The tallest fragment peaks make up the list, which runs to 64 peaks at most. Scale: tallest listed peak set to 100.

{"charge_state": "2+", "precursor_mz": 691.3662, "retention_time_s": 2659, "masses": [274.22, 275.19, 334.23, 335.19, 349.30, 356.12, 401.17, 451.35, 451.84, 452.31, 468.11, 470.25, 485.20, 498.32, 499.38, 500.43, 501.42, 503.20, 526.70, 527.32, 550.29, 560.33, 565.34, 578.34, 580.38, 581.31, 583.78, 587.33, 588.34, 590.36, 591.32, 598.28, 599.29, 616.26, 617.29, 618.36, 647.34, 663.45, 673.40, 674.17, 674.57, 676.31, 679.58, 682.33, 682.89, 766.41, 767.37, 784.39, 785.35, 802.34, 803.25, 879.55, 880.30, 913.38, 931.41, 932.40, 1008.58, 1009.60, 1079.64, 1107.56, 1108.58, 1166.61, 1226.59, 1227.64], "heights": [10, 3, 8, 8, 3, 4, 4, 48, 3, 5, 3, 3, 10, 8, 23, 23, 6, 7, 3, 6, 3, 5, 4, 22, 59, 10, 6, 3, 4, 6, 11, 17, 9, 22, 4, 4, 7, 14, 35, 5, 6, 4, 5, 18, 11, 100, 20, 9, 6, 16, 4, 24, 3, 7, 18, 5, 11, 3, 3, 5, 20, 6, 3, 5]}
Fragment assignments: 356.12 b4-H2O; 451.35 y1; 485.20 b5-H2O; 503.20 b5; 580.38 y2; 581.31 y2 isotope; 583.78 y7++; 588.34 a6; 598.28 b6-H2O; 616.26 b6; 617.29 b6 isotope; 682.33 parent-H2O++; 766.41 y3; 767.37 y3 isotope; 784.39 b7-H2O; 802.34 b7; 803.25 b7 isotope; 879.55 y4; 913.38 b8-H2O; 931.41 b8; 932.40 b8 isotope; 1008.58 y5; 1009.60 y5 isotope; 1079.64 y6; 1166.61 y7
Interpretation: SQSAEIWEK(+304.21) 99%
PTMs: a TMTpro tag on K9
Error: -2.3 ppm
Share of listed intensity explained: 58%
Cleavages seen: 7 of 8
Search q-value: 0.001
From protein: Arginine/serine-rich coiled-coil protein 2 (RSRC2, Q7L4I2)
Species: Homo sapiens
Measured neutral mass: 1380.718 Da

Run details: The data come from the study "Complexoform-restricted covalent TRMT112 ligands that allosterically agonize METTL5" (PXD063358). The biological source of the sample is Homo sapiens. Sample details: strain: Ramos; material: cells; extract: streptavidin enrichment of probe-labelled proteins (protein-directed ABPP); method: TMT multiplex, MS3, Orbitrap; multiplexed conditions: DMSO or competitors FWG-1A, FWG-1B, FWG-2A, FWG-2B (50 µM, 3 h) followed by alkyne probes FWG-3A, FWG-3B, FWG-4A, FWG-4B (10 µM, 1 h); fraction: 04. The sample was digested using trypsin. Peptides were fragmented with CID. Expect fragment mass errors of up to 0.5 m/z.